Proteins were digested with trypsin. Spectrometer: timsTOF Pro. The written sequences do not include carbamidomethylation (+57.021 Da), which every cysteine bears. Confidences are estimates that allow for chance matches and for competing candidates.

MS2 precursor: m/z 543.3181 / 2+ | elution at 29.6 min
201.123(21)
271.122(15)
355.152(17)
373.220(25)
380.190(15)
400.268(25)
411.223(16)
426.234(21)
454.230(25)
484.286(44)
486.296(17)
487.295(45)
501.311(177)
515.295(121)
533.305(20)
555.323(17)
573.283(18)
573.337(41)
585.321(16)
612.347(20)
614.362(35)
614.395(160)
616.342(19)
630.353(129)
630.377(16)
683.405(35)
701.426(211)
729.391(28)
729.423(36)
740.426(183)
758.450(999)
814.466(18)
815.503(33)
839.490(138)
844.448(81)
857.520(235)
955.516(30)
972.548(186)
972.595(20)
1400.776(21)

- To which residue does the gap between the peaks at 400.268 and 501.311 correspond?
  gap=101.043; residue=threonine (T); residue mass=101.048

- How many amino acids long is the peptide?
  Peptide length = 10 residues.

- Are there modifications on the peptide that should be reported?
  No modification to report.

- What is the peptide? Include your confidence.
  LDVGSITRPK (almost certain)

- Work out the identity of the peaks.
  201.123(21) a2
271.122(15) none
355.152(17) none
373.220(25) none
380.190(15) none
400.268(25) y3
411.223(16) none
426.234(21) none
454.230(25) b5-H2O
484.286(44) y4-NH3
486.296(17) none
487.295(45) none
501.311(177) y4
515.295(121) none
533.305(20) none
555.323(17) none
573.283(18) none
573.337(41) none
585.321(16) b6
612.347(20) none
614.362(35) none
614.395(160) y5
616.342(19) none
630.353(129) none
630.377(16) none
683.405(35) none
701.426(211) y6
729.391(28) none
729.423(36) none
740.426(183) none
758.450(999) y7
814.466(18) none
815.503(33) none
839.490(138) none
844.448(81) none
857.520(235) y8
955.516(30) y9-NH3
972.548(186) y9
972.595(20) none
1400.776(21) none

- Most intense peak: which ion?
  What appears at m/z 758.450 is y7, namely the last 7 residues (GSITRPK), charge 1+.

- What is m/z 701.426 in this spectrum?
  m/z 701.426 is labelled y6, which refers to the last 6 residues (SITRPK), charge 1+.

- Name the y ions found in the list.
  y3, y4, y5, y6, y7, y8 and y9.

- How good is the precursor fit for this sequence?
  Error in ppm: -2.2 (calculated m/z 543.3193).